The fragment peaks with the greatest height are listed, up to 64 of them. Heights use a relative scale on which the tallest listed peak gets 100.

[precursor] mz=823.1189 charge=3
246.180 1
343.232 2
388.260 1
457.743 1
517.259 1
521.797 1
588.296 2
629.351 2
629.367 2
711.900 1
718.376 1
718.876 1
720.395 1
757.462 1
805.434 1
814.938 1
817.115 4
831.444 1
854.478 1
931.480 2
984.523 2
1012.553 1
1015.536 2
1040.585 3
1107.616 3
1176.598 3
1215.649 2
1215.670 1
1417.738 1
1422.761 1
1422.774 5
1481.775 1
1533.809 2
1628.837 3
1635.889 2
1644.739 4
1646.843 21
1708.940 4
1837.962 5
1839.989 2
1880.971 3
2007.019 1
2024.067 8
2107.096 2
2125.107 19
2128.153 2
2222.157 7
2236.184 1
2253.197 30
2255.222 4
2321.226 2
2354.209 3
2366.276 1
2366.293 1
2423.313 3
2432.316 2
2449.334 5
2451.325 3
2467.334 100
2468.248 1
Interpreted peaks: {"246.18": "y2 +VK", "1040.59": "y9", "1422.77": "y13", "711.90": "y13^2", "854.48": "y16^2 +ATI", "2024.07": "y19 +GQM", "1012.55": "y19^2", "2125.11": "y20 +T", "2253.20": "y21 +K", "2366.29": "y22 +I", "343.23": "b3 +TIK", "629.37": "b6 +TGQ", "831.44": "b8 +MA", "2222.16": "b21", "2321.23": "b22 +V", "2007.02": "y19-NH3", "2107.10": "y20-H2O", "2236.18": "y21-NH3", "457.74": "b9-H2O^2", "817.12": "precursor-H2O^3", "2467.33": "precursor"}
Call: TIKTGQMATIPIGDQGRNPIEVK
Assignment confidence: 99%
Cleavages seen: 11 of 22 | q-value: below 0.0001 | Observed mass: 2466.335 Da

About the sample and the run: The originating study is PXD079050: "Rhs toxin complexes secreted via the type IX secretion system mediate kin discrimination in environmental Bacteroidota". Sample: Chryseobacterium nematophagum. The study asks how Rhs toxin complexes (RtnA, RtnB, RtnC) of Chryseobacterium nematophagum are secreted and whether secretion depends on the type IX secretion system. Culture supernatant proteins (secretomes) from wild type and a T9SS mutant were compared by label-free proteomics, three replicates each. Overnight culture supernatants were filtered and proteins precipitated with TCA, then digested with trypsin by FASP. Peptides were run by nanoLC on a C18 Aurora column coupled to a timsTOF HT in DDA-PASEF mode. Digest: trypsin. Acquisition instrument: timsTOF HT.